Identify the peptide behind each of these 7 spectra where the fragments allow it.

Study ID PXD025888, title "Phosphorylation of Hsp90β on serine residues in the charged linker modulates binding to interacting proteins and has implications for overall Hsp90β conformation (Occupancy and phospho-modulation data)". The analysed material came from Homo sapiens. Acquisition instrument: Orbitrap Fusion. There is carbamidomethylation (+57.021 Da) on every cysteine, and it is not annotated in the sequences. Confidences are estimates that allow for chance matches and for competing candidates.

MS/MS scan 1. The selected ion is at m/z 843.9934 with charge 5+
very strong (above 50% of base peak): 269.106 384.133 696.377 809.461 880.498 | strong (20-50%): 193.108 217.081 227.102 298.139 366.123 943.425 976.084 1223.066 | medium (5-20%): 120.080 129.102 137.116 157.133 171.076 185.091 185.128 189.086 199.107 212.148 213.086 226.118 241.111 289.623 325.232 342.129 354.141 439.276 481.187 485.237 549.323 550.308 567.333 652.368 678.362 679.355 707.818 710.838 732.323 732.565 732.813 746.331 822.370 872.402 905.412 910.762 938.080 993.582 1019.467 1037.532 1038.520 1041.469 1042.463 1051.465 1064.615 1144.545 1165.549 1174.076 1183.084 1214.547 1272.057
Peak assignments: none
Possible identities: no reliable match

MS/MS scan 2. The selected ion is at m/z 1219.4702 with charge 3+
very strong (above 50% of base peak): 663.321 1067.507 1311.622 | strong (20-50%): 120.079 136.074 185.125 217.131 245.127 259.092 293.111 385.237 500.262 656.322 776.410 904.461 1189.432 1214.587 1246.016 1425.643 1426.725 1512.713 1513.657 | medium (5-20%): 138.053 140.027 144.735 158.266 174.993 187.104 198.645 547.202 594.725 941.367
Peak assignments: none
Possible identities: unknown

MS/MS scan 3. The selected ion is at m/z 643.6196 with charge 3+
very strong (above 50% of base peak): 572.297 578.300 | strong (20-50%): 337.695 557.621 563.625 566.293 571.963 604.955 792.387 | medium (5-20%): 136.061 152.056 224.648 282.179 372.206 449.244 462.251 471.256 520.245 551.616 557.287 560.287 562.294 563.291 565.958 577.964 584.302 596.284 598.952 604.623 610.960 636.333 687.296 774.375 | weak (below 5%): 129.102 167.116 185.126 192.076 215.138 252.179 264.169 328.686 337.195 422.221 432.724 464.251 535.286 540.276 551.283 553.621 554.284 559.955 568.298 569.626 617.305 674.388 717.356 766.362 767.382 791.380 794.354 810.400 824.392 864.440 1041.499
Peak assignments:
| m/z | ion |
|---|---|
| 185.126 | y1 |
| 282.179 | y2 |
| 224.648 | y3^2 |
| 674.388 | y5 |
| 337.695 | y5^2 |
| 520.245 | y8^2 |
| 264.169 | b2 |
| 464.251 | b4 |
| 535.286 | b5 |
| 636.333 | b6 |
| 167.116 | y1-18 |
| 328.686 | y5-18^2 |
| 372.206 | y6-98^2 |
| 471.256 | y8-98^2 |
| 792.387 | b8-98 |
| 610.960 | p-98^3 |
Possible identities:
1. R(+10)PAEATSS(ph)PTS(ph)PER(+10)PR(+10): high
2. R(+10)PAEATS(ph)SPTS(ph)PER(+10)PR(+10): very low
Same sequence; the site is what is uncertain.
Chemical formula: C53[13C]18H121N13[15N]12O32P2; Monoisotopic mass: 1927.8333 Da; Matched intensity: 23%; Backbone bonds with an ion: 9 of 15; Stretches of unproven order: R1-P2, A3-E4, S7-S8, P9-S11, P12-E13

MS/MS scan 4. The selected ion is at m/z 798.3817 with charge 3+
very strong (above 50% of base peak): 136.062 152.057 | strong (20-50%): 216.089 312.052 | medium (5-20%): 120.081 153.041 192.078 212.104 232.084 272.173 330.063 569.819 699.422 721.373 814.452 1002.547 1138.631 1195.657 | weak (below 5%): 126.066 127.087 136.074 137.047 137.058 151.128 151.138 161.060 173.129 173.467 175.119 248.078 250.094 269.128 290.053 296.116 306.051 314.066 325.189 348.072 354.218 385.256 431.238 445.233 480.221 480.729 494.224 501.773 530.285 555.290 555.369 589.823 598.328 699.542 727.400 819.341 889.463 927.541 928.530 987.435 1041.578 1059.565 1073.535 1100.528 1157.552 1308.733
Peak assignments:
| m/z | ion |
|---|---|
| 175.119 | y1 |
| 272.173 | y2 |
| 385.256 | y3 |
| 555.369 | y5 |
| 699.422 | y7 |
| 814.452 | y8 |
| 927.541 | y9 |
| 1041.578 | y10 |
| 1138.631 | y11 |
| 569.819 | y11^2 |
| 1195.657 | y12 |
| 598.328 | y12^2 |
| 1308.733 | y13 |
| 589.823 | y12-17^2 |
| 555.290 | b5-98 |
| 819.341 | b7-98 |
| 987.435 | b9-98 |
| 494.224 | b9-98^2 |
| 1100.528 | b10-98 |
| 1157.552 | b11-98 |
| 269.128 | int. GPN |
| 325.189 | int. PNL |
| 928.530 | y9 13C |
Possible identities:
1. S(ph)ISREPS(ph)PALGPNLDGSGLLPR: moderate
2. SIS(ph)REPS(ph)PALGPNLDGSGLLPR: very low
Same sequence; the site is what is uncertain.

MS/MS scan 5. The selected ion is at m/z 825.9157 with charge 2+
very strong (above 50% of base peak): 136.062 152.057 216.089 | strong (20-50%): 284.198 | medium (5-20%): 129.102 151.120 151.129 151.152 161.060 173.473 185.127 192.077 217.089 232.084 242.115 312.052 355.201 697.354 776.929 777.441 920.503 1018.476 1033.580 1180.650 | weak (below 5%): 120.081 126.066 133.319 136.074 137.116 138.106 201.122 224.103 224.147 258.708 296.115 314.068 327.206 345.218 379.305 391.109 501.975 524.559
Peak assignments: none
Possible identities: unknown

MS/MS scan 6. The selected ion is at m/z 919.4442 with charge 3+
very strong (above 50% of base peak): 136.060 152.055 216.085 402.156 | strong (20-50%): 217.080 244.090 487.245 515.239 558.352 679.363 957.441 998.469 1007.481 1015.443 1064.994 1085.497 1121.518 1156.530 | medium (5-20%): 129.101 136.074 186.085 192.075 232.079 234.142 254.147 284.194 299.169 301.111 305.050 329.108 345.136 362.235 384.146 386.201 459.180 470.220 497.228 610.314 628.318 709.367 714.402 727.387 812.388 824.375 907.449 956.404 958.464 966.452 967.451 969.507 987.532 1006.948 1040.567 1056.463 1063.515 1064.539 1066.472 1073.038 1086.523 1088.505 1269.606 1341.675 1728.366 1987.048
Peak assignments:
| m/z | ion |
|---|---|
| 234.142 | y2 |
| 362.235 | y3 |
| 558.352 | y5 |
| 812.388 | y7 |
| 998.469 | y9 |
| 1085.497 | y10 |
| 1156.530 | y11 |
| 1269.606 | y12 |
| 1015.443 | y19^2 |
| 1064.994 | y20^2 |
| 1121.518 | y21^2 |
| 217.080 | b2 |
| 345.136 | b3 |
| 402.156 | b4 |
| 515.239 | b5 |
| 628.318 | b6 |
| 727.387 | b7 |
| 129.101 | y1-18 |
| 714.402 | y7-98 |
| 987.532 | y10-98 |
| 956.404 | y18-17^2 |
| 966.452 | y19-98^2 |
| 1006.948 | y19-17^2 |
| 1056.463 | y20-17^2 |
| 384.146 | b4-18 |
| 497.228 | b5-18 |
| 610.314 | b6-18 |
| 709.367 | b7-18 |
| 487.245 | a5 |
| 186.085 | int. QG |
| 244.090 | int. DQ |
| 284.194 | int. GIL |
| 299.169 | int. QGI |
| 301.111 | int. DQG |
| 459.180 | int. TNQD |
Possible identities:
1. TDQGILVTNQDACALASSVSS(ph)PVKSK: moderate
2. TDQGILVTNQDACALASSVS(ph)SPVKSK: very low
Same sequence; the site is what is uncertain.

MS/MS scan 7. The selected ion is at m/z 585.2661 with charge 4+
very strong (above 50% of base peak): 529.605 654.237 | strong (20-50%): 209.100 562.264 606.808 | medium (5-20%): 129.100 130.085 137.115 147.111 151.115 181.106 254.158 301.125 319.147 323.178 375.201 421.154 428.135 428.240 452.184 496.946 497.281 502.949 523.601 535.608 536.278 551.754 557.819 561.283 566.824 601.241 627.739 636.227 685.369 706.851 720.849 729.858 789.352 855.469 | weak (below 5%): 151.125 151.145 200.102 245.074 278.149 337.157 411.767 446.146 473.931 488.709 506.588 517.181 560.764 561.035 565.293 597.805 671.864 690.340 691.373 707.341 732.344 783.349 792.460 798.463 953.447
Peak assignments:
| m/z | ion |
|---|---|
| 147.111 | y1 |
| 278.149 | y2 |
| 375.201 | y3 |
| 783.349 | y6 |
| 953.447 | y8 |
| 562.264 | y14^3 |
| 209.100 | b2 |
| 337.157 | b3 |
| 452.184 | b4 |
| 654.237 | b6 |
| 129.100 | y1-18 |
| 130.085 | y1-17 |
| 685.369 | y6-98 |
| 798.463 | y7-98 |
| 855.469 | y8-98 |
| 428.240 | y8-98^2 |
| 319.147 | b3-18 |
| 636.227 | b6-18 |
| 488.709 | b9-98^2 |
| 627.739 | b11-18^2 |
| 181.106 | a2 |
| 560.764 | p-98^4 |
| 200.102 | int. AQ |
| 254.158 | int. PR |
| 421.154 | int. PRS(ph) |
| 446.146 | int. QDSD |
| 732.344 | int. PRS(ph)PTL |
Possible identities:
1. HAQDSDPRS(ph)PTLGIART(ph)PMK: high
Chemical formula: C91H154N30O36P2S; Monoisotopic mass: 2337.0338 Da; Matched intensity: 54%; Backbone bonds with an ion: 9 of 19; Stretches of unproven order: H1-A2, S5-D6, P7-L12, G13-I14, A15-T17